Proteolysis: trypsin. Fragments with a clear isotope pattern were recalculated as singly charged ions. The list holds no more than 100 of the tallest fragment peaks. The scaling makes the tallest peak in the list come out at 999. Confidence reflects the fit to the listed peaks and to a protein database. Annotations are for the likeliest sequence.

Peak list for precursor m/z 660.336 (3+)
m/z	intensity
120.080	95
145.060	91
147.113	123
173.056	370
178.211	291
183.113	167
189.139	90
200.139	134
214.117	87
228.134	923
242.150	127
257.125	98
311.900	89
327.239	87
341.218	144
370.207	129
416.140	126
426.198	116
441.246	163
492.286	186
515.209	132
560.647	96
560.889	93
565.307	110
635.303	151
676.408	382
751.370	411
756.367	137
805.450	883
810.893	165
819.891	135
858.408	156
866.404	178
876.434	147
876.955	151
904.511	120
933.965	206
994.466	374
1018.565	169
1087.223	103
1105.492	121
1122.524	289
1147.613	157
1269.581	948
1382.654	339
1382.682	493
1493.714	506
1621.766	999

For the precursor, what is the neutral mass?
Mass (neutral) 1977.986 Da, computed as (m/z − 1.00728) × 3.

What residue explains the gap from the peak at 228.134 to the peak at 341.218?
Between the peaks lies a gap of 113.084, matching leucine or isoleucine (L/I), for which the residue mass is 113.084.

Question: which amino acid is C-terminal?
The residue is lysine (K).

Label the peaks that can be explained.
147.113: y1, 565.307: y4, 751.370: y6, 866.404: y7, 994.466: y8, 1122.524: y9, 1269.581: y10, 635.303: y10++, 1382.682: y11, 819.891: y13++, 876.434: y14++, 228.134: b2, 341.218: b3, 1105.492: y9-NH3, 1493.714: y12-NH3, 1621.766: y13-NH3, 810.893: y13-H2O++, 200.139: a2, 242.150: int(IQ), 257.125: int(QQ), 370.207: int(IQQ), 120.080: imm(F)

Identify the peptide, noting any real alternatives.
INIQQLFQQDADRFN[+0.9840]K
Probability: 0.95

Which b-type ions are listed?
b2 and b3.